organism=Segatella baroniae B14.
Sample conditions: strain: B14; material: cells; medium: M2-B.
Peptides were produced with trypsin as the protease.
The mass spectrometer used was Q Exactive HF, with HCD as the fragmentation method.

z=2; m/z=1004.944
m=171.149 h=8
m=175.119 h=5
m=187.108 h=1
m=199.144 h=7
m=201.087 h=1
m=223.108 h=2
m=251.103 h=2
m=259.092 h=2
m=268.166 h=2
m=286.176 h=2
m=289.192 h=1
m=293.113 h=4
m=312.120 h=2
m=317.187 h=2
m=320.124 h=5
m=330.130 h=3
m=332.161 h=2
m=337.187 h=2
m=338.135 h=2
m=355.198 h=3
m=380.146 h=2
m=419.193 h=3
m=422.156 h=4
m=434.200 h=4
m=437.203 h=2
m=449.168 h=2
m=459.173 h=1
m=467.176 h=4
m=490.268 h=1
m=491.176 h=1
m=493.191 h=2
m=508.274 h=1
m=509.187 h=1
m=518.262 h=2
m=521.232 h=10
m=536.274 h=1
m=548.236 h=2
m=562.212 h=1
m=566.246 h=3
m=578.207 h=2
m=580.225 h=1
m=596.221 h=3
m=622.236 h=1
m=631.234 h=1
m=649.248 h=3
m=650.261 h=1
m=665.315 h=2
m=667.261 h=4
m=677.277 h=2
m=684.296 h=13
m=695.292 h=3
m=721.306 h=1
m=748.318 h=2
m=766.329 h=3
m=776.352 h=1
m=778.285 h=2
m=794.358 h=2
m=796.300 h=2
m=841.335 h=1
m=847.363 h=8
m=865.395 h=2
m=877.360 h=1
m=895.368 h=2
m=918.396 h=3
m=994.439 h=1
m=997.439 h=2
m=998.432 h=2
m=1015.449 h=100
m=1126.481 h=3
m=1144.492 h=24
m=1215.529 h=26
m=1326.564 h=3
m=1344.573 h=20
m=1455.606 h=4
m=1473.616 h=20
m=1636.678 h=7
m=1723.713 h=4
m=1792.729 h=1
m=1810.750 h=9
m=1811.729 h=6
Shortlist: {"VVSSYEEAEPAYYSGSDR": "secure"}
Modified residues: none
Formula: C87H125N21O34
Explained intensity: 85%
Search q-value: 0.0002
Protein: Uncharacterized protein (PBR_0147, D8DXW2)
Protein positions: 16-33
Precursor neutral mass: 2007.873 Da
Residues whose order the peaks leave open: G15-D17
Marked peaks:
171.149,a2+
175.119,y1+
187.108,internal VS
199.144,b2+
201.087,internal EA
223.108,internal SY-CO
251.103,internal SY
259.092,internal EE
268.166,b3-H2O+
286.176,b3+
293.113,internal YE
312.120,internal EEA-H2O
320.124,internal SSY-H2O
330.130,internal EEA
332.161,internal PAY
338.135,internal SSY
355.198,b4-H2O+
380.146,internal SYE
422.156,internal YEE
434.200,y4+
437.203,internal VSSY
459.173,internal EEAE
467.176,internal SSYE
493.191,internal YEEA
508.274,a5+
509.187,internal SYEE
518.262,b5-H2O+
521.232,y5+
536.274,b5+
665.315,b6+
684.296,y6+
776.352,b7-H2O+
794.358,b7+
847.363,y7+
865.395,b8+
918.396,y8+
994.439,b9+
997.439,y9-H2O+
998.432,y9-NH3+
1015.449,y9+
1126.481,y10-H2O+
1144.492,y10+
1215.529,y11+
1326.564,y12-H2O+
1344.573,y12+
1455.606,y13-H2O+
1473.616,y13+
1636.678,y14+
1723.713,y15+
1792.729,y16-H2O+
1810.750,y16+